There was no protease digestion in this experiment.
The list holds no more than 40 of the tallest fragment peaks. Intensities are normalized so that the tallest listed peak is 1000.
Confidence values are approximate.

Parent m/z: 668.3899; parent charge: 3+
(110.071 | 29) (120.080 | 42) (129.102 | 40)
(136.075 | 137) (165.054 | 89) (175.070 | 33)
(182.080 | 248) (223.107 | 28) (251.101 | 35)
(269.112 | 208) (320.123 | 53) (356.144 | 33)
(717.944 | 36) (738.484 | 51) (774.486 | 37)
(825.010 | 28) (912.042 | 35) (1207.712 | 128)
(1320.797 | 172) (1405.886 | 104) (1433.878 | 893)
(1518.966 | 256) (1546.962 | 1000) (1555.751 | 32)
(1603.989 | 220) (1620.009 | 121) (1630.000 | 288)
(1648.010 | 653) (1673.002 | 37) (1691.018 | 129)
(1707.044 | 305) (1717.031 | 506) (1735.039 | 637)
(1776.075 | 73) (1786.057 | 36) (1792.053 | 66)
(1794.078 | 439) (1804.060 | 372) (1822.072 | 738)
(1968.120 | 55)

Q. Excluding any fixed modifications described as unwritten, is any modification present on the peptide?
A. Nope.

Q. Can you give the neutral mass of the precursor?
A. 2002.148 Da. Working: subtract the proton mass 1.00728 from the m/z, then multiply by 3.

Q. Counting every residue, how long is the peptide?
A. Length: 17 residues.

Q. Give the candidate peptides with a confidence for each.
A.
* ILRLLEPTRDLLLTSSY, 0.99

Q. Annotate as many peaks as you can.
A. {"imm Y": 136.075, "int. SS": 175.070, "y1+": 182.080, "y2-H2O+": 251.101, "y2+": 269.112, "y3+": 356.144, "b6+": 738.484, "b10+": 1207.712, "b11+": 1320.797, "a12+": 1405.886, "b12+": 1433.878, "a13+": 1518.966, "b13+": 1546.962, "a14+": 1620.009, "b14-H2O+": 1630.000, "b14+": 1648.010, "a15+": 1707.044, "b15-H2O+": 1717.031, "b15+": 1735.039, "a16+": 1794.078, "b16-H2O+": 1804.060, "b16+": 1822.072}

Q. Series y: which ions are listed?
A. y1, y2 and y3.